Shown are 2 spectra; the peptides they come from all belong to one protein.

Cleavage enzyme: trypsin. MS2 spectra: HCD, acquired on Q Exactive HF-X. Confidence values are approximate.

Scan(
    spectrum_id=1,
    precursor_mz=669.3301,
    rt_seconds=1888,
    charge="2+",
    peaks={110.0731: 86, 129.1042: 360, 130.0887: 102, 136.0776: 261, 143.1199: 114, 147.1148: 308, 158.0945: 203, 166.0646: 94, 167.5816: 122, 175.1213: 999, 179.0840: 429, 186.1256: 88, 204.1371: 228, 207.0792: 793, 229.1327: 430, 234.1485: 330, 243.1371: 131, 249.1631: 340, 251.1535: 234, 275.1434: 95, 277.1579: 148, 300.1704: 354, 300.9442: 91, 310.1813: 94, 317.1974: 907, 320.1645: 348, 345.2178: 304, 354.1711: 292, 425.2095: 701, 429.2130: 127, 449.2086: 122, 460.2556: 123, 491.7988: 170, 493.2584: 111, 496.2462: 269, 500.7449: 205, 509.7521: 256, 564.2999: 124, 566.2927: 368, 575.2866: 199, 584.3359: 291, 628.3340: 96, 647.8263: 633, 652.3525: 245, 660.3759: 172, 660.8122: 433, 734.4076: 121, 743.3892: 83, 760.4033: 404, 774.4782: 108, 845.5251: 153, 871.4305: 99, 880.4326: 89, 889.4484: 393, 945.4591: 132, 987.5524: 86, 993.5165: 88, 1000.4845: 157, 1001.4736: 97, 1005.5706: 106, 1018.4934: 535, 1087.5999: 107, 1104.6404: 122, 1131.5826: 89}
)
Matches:
1. [+43.0058]-YIEEGKDQQGK (85%)
Ion assignments: 207.08 b1, 1018.49 y9, 660.81 precursor-17^2+, 179.08 a1, 760.40 y7, 889.45 y8, 566.29 y10^2+, 129.10 y1-18, 320.16 b2, 147.11 y1, 136.08 immonium Y, 509.75 y9^2+, 204.14 y2, 500.74 y9-18^2+, 575.29 y5, 1000.48 y9-18, 429.21 int(GKDQ), 460.26 y4, 449.21 b3, 130.09 y1-17, 871.43 y8-18, 1001.47 y9-17, 1131.58 y10, 186.13 y2-18

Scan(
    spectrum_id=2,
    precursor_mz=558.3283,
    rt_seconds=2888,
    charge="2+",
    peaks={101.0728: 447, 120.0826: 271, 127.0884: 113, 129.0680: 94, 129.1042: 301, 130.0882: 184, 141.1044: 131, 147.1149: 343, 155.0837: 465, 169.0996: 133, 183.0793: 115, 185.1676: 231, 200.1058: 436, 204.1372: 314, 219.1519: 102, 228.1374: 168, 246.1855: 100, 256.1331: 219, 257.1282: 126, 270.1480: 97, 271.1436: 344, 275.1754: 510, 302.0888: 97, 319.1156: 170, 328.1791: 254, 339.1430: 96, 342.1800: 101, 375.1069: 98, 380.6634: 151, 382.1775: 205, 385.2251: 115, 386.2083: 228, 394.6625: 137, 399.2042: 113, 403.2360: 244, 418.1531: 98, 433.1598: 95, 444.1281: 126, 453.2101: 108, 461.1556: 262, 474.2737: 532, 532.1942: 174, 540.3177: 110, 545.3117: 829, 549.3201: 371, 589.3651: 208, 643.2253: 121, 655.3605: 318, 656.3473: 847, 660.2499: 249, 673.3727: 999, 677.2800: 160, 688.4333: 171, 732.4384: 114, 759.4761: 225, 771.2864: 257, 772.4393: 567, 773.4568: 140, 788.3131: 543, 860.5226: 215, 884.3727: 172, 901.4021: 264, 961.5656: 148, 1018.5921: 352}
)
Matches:
1. PGTTAVTELVK (99%)
Ion assignments: 155.08 b2, 549.32 precursor-18^2+, 1018.59 y10, 147.11 y1, 129.10 y1-18, 759.48 y7, 256.13 b3, 860.52 y8, 589.37 y5, 130.09 y1-17, 688.43 y6, 228.14 a3, 961.57 y9, 127.09 a2, 246.19 y2

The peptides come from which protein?
Fructose-1,6-bisphosphate aldolase, class II (fba, A0A2R7ZQQ4, Carnobacterium divergens).

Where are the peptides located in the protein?
YIEEGKDQQGK (247-257), PGTTAVTELVK (267-277).

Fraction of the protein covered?
They cover 8% of the protein, 22 of its 289 residues.